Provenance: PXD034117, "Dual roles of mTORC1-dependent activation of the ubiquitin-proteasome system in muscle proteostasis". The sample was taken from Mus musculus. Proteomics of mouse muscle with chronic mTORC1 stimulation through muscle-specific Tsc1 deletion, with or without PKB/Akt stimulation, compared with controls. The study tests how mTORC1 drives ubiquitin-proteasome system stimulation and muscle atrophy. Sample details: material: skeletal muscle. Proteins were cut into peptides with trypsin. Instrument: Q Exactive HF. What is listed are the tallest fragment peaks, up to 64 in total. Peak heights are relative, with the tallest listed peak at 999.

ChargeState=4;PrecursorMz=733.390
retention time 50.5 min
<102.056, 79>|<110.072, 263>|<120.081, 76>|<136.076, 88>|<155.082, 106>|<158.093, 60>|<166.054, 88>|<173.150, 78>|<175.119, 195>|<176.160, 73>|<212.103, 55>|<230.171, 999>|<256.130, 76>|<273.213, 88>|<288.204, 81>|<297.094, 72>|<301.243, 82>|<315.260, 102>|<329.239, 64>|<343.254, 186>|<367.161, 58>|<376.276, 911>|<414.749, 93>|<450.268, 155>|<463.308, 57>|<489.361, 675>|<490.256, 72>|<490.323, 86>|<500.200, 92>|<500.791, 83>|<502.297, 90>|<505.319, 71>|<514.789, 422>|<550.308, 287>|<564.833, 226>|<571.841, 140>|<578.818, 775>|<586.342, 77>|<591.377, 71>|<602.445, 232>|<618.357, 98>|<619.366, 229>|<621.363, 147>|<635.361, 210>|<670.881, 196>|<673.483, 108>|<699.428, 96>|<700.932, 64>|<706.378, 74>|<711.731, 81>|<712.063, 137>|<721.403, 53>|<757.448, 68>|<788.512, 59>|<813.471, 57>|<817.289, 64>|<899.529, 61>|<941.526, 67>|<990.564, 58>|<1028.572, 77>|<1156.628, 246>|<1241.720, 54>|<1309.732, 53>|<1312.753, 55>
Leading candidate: [+229.1629]-RAAAASAAEAGIATPGTEDSDDALLK[+229.1629] (confidence 90%)
Modified residues: a TMT 6/10/11-plex tag on the N-terminus and a TMT 6/10/11-plex tag on K26 | Calculated mass: 2929.5398 Da | From protein: 26S proteasome non-ATPase regulatory subunit 4 (Psmd4, O35226) | Protein positions: 237-262 | Organism: Mus musculus | Observed mass: 2929.531 Da | Stretches of unproven order: R1-S6, P15-D19, S20-D21
Matched peaks:
<102.056, 79> imm E|<110.072, 263> n/a|<120.081, 76> n/a|<136.076, 88> n/a|<155.082, 106> internal-PG|<158.093, 60> n/a|<166.054, 88> n/a|<173.150, 78> n/a|<175.119, 195> n/a|<176.160, 73> n/a|<212.103, 55> n/a|<230.171, 999> cleaved tag|<256.130, 76> internal-TPG|<273.213, 88> n/a|<288.204, 81> n/a|<297.094, 72> n/a|<301.243, 82> n/a|<315.260, 102> n/a|<329.239, 64> n/a|<343.254, 186> n/a|<367.161, 58> n/a|<376.276, 911> y1|<414.749, 93> b7^2|<450.268, 155> b8^2|<463.308, 57> n/a|<489.361, 675> y2|<490.256, 72> n/a|<490.323, 86> n/a|<500.200, 92> internal-PGTED|<500.791, 83> n/a|<502.297, 90> n/a|<505.319, 71> n/a|<514.789, 422> b9^2|<550.308, 287> b10^2|<564.833, 226> n/a|<571.841, 140> n/a|<578.818, 775> b11^2|<586.342, 77> n/a|<591.377, 71> n/a|<602.445, 232> y3|<618.357, 98> n/a|<619.366, 229> n/a|<621.363, 147> n/a|<635.361, 210> b12^2|<670.881, 196> b13^2|<673.483, 108> y4|<699.428, 96> n/a|<700.932, 64> n/a|<706.378, 74> n/a|<711.731, 81> n/a|<712.063, 137> n/a|<721.403, 53> b14^2|<757.448, 68> b6|<788.512, 59> y5|<813.471, 57> n/a|<817.289, 64> n/a|<899.529, 61> b8|<941.526, 67> n/a|<990.564, 58> y7|<1028.572, 77> b9|<1156.628, 246> b11|<1241.720, 54> n/a|<1309.732, 53> n/a|<1312.753, 55> n/a